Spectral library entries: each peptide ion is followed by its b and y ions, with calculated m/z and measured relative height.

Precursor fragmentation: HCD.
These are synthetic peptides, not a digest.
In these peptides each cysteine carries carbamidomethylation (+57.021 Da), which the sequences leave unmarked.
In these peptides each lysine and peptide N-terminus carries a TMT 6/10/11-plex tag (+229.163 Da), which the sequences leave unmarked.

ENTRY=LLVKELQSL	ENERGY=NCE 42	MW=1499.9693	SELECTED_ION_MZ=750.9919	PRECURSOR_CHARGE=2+
|m/z (Th)|int|annotation|
|---:|---:|---:|
|132.102|6|y1|
|219.134|4|y2|
|343.254|100|b1|
|347.193|2|y3|
|456.338|77|b2|
|456.836|21|b4++|
|521.357|72|b5++|
|555.407|39|b3|
|577.899|28|b6++|
|641.929|21|b7++|
|685.445|5|b8++|
|912.665|3|b4|
|946.577|11|y6|
|1041.707|4|b5|
|1045.646|8|y7|
|1154.791|1|b6|
|1158.729|8|y8|

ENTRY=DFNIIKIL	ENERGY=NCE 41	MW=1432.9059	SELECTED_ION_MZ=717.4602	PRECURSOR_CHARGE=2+
|m/z (Th)|int|annotation|
|---:|---:|---:|
|345.197|42|b1|
|492.266|24|b2|
|595.371|61|b6++|
|602.444|40|y3|
|606.308|100|b3|
|651.913|11|b7++|
|715.528|30|y4|
|719.393|74|b4|
|828.612|12|y5|
|832.477|69|b5|
|942.655|10|y6|
|1089.723|6|y7|

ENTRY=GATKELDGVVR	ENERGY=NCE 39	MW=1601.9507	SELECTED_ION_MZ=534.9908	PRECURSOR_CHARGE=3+
|m/z (Th)|int|annotation|
|---:|---:|---:|
|175.119|59|y1|
|358.229|5|b2|
|408.771|9|b4++|
|430.277|91|y4|
|473.292|23|b5++|
|529.834|14|b6++|
|545.304|5|y5|
|587.348|100|b7++|
|615.858|73|b8++|
|658.388|9|y6|
|665.393|45|b9++|
|714.927|23|b10++|

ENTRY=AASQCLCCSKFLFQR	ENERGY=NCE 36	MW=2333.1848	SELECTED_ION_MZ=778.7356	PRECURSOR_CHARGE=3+
|m/z (Th)|int|annotation|
|---:|---:|---:|
|175.119|100|y1|
|301.207|62|b1|
|303.178|24|y2|
|372.244|46|b2|
|450.246|30|y3|
|459.276|37|b3|
|534.332|9|y6++|
|563.330|23|y4|
|577.848|13|y7++|
|587.335|65|b4|
|657.863|14|y8++|
|710.398|35|y5|
|737.878|16|y9++|
|747.366|69|b5|
|794.420|15|y10++|
|812.904|50|b10++|
|860.450|41|b6|
|874.436|18|y11++|
|886.438|52|b11++|
|938.465|15|y12++|
|942.980|50|b12++|
|981.981|38|y13++|
|1016.515|23|b13++|
|1017.500|66|y14++|
|1020.480|17|b7|
|1080.544|57|b14++|
|1154.688|12|y7|
|1180.511|7|b8|
|1267.543|7|b9|
|1314.719|20|y8|
|1474.750|23|y9|
|1587.834|9|y10|
|1747.864|8|y11|
|1875.923|4|y12|

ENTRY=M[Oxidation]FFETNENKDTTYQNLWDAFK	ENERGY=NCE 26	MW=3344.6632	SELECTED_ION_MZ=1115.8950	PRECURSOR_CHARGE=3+
|m/z (Th)|int|annotation|
|---:|---:|---:|
|376.276|44|y1|
|377.206|11|b1|
|523.344|11|y2|
|524.274|11|b2|
|594.381|100|y3|
|709.408|22|y4|
|808.420|11|y11++|
|865.927|56|b10++|
|895.488|44|y5|
|916.451|11|b11++|
|966.974|22|b12++|
|1008.572|11|y6|
|1048.506|22|b13++|
|1101.583|56|y14++|
|1112.535|11|b14++|
|1122.615|22|y7|
|1169.557|22|b15++|
|1226.099|33|b16++|
|1273.650|11|y17++|
|1376.652|44|b18++|
|1412.170|11|b19++|
|1485.705|11|b20++|